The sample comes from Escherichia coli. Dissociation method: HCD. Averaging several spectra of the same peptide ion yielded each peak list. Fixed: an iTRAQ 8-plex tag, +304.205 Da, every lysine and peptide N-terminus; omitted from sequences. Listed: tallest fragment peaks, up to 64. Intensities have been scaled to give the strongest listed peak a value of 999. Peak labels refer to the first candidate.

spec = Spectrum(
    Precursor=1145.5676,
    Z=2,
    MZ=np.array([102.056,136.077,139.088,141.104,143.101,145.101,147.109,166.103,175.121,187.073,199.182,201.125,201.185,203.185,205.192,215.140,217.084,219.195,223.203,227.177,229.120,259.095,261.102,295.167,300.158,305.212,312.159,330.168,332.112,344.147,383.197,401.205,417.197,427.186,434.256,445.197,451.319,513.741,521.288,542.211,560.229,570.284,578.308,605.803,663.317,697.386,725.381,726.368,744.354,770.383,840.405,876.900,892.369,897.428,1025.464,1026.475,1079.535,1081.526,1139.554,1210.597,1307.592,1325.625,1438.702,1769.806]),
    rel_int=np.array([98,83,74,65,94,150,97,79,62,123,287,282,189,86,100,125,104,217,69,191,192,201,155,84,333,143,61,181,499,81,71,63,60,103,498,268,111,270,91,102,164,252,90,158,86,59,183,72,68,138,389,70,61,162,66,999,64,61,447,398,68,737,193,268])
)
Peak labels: imm(E) (102.06), imm(Y) (136.08), int. GE (187.07), int. IL-CO (199.18), int. DL-CO (201.13), int. LT (215.14), int. TD (217.08), int. IL (227.18), int. DL (229.12), y2 (295.17), int. GEL (300.16), whole tag (305.21), int. DLT-H2O (312.16), int. DLT (330.17), int. TDD (332.11), int. DDI (344.15), int. ADLT (401.21), b1 (434.26), int. DLTD (445.20), b2 (521.29), b3 (578.31), a4 (697.39), b4 (725.38), b5 (840.41), b6 (897.43), b7 (1026.48), b8 (1139.55), b9 (1210.60), b10 (1325.63), b11 (1438.70), b14 (1769.81)
Sequences that fit:
1. ESGFDGELADLTDDILIY, probability 99%
PTMs: only the fixed ones
Chemical formula: C95[13C]7H156N21[15N]O37
Monoisotopic mass: 2289.1207 Da
Cleavages seen: 13 of 17
Species: Escherichia coli